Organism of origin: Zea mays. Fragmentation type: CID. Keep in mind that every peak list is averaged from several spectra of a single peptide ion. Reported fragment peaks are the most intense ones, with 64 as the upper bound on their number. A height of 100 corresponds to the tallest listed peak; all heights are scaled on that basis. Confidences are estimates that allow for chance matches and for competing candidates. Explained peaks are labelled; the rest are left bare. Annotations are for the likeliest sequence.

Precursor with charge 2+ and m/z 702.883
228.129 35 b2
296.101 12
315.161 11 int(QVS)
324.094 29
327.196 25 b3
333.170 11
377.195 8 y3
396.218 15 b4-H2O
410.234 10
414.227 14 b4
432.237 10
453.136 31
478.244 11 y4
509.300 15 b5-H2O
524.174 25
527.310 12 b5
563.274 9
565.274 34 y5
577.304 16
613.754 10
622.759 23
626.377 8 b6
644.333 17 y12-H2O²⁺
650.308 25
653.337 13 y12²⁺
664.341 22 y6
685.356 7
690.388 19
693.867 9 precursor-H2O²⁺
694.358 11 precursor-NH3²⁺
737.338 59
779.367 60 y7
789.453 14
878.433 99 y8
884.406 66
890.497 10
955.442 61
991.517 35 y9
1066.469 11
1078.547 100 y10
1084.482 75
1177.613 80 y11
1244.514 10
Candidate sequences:
- VQVSIVDVSTTEK (confidence 0.99)
Elemental formula: C60H105N15O23
Explained intensity: 54%
Backbone bonds with an ion: 10 of 12